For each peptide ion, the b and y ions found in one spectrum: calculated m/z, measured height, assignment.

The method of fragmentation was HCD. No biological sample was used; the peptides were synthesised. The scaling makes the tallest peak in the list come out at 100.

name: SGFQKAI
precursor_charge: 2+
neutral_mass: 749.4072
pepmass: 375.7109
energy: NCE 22
mz_array: [132.102, 145.061, 203.139, 274.645, 292.129, 303.684, 310.164, 331.234, 332.195, 420.188, 459.293, 548.283, 606.361, 619.320, 663.382]
intensity_array: [86, 71, 18, 8, 26, 100, 9, 49, 12, 20, 73, 21, 83, 97, 51]
assignment: ["y1", "b2", "y2", "b5++", "b3", "y5++", "b6++", "y3", "y6++", "b4", "y4", "b5", "y5", "b6", "y6"]

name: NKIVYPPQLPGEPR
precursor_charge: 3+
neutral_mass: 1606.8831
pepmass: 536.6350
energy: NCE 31
mz_array: [175.119, 243.145, 272.172, 278.148, 334.690, 356.229, 358.211, 401.214, 406.737, 447.246, 455.298, 458.236, 470.766, 495.772, 555.289, 618.361, 668.373, 715.414, 796.431, 812.466, 893.484, 940.525, 1053.609]
intensity_array: [3, 4, 24, 35, 1, 3, 15, 3, 2, 3, 8, 11, 3, 15, 100, 35, 15, 7, 6, 1, 11, 20, 4]
assignment: ["y1", "b2", "y2", "y5++", "y6++", "b3", "b6++", "y3", "b7++", "y8++", "b4", "y4", "b8++", "y9++", "y5", "b5", "y6", "b6", "y7", "b7", "y8", "b8", "b9"]

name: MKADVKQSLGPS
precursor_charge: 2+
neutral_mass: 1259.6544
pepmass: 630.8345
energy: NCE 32
mz_array: [203.103, 260.124, 260.143, 331.180, 373.208, 446.207, 460.240, 501.276, 529.787, 545.275, 565.314, 578.313, 588.299, 673.370, 716.394, 801.429, 815.462, 888.461, 930.489, 1001.545, 1058.566, 1129.621]
intensity_array: [83, 35, 14, 17, 4, 16, 3, 2, 2, 15, 38, 4, 9, 5, 29, 5, 21, 8, 24, 100, 35, 10]
assignment: ["y2", "y3", "b2", "b3", "y4", "b4", "y5", "b9++", "b10++", "b5", "y11++", "b11++", "y6", "b6", "y7", "b7", "y8", "b8", "y9", "b9", "b10", "y11"]

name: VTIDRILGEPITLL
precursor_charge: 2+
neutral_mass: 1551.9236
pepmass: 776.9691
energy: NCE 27
mz_array: [132.102, 201.123, 245.186, 346.234, 429.234, 499.287, 547.814, 556.370, 585.336, 604.356, 654.880, 685.413, 698.420, 711.422, 742.435, 811.504, 868.525, 997.568, 1094.620, 1207.704, 1239.731, 1308.752]
intensity_array: [4, 15, 61, 33, 1, 11, 35, 63, 5, 10, 34, 2, 9, 3, 2, 38, 7, 100, 1, 40, 1, 18]
assignment: ["y1", "b2", "y2", "y3", "b4", "b9++", "b10++", "y5", "b5", "b11++", "b12++", "y6", "b6", "b13++", "y7", "b7", "b8", "b9", "b10", "b11", "y11", "b12"]